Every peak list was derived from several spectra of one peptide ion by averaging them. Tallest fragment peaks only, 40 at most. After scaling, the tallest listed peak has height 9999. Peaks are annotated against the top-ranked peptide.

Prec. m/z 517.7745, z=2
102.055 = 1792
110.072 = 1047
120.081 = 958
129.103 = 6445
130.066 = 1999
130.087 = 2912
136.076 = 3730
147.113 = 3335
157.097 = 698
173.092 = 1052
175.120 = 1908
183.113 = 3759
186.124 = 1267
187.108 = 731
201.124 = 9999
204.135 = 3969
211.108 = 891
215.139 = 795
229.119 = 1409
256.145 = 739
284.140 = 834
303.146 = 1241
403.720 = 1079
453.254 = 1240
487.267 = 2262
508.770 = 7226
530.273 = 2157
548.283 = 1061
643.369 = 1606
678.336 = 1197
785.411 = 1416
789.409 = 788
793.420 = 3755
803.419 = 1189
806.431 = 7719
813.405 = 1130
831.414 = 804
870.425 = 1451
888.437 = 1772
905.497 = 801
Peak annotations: 201.124 a2, 806.431 y6, 508.770 precursor-H2O++, 129.103 y1-H2O, 204.135 y2, 136.076 immonium Y, 147.113 y1, 130.087 y1-NH3, 487.267 y4, 530.273 b4-H2O, 102.055 a1, 888.437 b7, 643.369 y5, 870.425 b7-H2O, 229.119 b2, 186.124 y2-H2O, 453.254 y7++, 803.419 a6, 813.405 b6-H2O, 403.720 y6++, 548.283 b4, 211.108 b2-H2O, 284.140 int(PW), 831.414 b6, 905.497 y7, 789.409 y6-NH3, 256.145 int(PW-CO), 187.108 y2-NH3
Likeliest peptide: EVYRPWGK (99%)
Mods: none
Molecular formula: C49H71N13O12
Calculated monoisotopic mass: 1033.5345 Da
Cleavages seen: 6 of 7
Protein: Mannose-1-phosphate guanylyltransferase (manC, P24174)
Position in protein: 368-375
Organism: Escherichia coli

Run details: The sample derives from Escherichia coli. Fragment ions were generated by HCD.